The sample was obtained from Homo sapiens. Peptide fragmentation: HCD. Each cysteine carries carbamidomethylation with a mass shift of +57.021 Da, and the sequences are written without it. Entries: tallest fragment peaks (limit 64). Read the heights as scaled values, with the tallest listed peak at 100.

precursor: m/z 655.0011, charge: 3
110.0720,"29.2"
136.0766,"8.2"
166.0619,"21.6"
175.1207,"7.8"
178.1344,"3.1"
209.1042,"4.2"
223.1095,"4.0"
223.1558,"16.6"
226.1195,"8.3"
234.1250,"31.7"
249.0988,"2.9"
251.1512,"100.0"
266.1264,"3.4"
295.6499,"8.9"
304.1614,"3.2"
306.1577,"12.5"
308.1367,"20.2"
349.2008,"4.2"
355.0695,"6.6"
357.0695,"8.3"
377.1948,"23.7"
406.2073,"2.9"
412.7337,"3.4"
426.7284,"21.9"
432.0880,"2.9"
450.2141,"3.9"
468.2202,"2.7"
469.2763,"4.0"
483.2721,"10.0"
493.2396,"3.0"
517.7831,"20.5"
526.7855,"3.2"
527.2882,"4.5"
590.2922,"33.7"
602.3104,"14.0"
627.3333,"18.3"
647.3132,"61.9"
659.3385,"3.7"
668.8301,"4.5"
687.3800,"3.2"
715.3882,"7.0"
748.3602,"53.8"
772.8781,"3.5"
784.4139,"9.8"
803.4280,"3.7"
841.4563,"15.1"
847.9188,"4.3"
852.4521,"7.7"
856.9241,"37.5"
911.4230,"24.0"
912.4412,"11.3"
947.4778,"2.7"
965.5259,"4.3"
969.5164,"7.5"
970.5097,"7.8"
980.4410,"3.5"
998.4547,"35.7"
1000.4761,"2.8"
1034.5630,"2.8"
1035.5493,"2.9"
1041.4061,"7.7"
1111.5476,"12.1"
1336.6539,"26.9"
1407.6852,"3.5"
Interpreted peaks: 110.0720: immonium H | 136.0766: immonium Y | 175.1207: y1+ | 209.1042: internal AH | 223.1558: a2+ | 226.1195: internal PQ | 251.1512: b2+ | 295.6499: y6++ | 306.1577: internal HPA | 377.1948: internal PAHA | 406.2073: y4+ | 426.7284: b8++ | 483.2721: b9++ | 493.2396: y5+ | 517.7831: b10-H2O++ | 526.7855: b10++ | 590.2922: y6+ | 602.3104: internal PAHAPQ | 627.3333: b6+ | 647.3132: y7+ | 668.8301: y13++ | 748.3602: y8+ | 772.8781: y15++ | 847.9188: y17-H2O++ | 852.4521: b8+ | 856.9241: y17++ | 911.4230: y9+ | 965.5259: b9+ | 980.4410: y10-H2O+ | 998.4547: y10+ | 1034.5630: b10-H2O+ | 1035.5493: b10-NH3+ | 1111.5476: y11+ | 1336.6539: y13+ | 1407.6852: y14+
Candidate peptides:
#1 LHPAHAPQISYTGPSSSGR (99%)
Formula: C85H131N27O27; From protein: Cytoplasmic protein NCK2 (NCK2, O43639); Protein positions: 261-279; Neutral mass: 1961.981 Da